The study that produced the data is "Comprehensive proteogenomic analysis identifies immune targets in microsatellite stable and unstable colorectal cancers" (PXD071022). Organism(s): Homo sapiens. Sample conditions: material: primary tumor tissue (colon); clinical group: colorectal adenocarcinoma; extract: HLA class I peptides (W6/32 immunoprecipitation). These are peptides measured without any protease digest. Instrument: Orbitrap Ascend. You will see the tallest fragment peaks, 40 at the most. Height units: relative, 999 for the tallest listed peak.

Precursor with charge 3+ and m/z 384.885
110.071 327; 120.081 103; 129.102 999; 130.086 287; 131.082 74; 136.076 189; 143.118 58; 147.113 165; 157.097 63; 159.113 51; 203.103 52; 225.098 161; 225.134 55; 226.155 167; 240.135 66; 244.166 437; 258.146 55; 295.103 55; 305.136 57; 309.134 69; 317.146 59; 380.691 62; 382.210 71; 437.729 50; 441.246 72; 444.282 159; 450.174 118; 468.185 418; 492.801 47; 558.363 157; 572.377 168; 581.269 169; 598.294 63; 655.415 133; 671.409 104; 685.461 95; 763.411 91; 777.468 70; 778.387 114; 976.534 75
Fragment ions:
H immonium	110.071
y1-H2O	129.102
y1-NH3	130.086
y1	147.113
b2	225.098
y2-H2O	226.155
y2	244.166
y4	444.282
b4-H2O	450.174
b4	468.185
y5	572.377
b5	581.269
y6	685.461
b7-H2O	778.387
What it could be:
  HSQDIKSIPK - 99%
Mods: none
Chemical formula: C50H85N15O16
Calculated monoisotopic mass: 1151.6299 Da
Cleavages seen: 6 of 9
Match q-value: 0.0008
Source protein: Transcription factor 20 (TCF20, Q9UGU0)
Precursor neutral mass: 1151.633 Da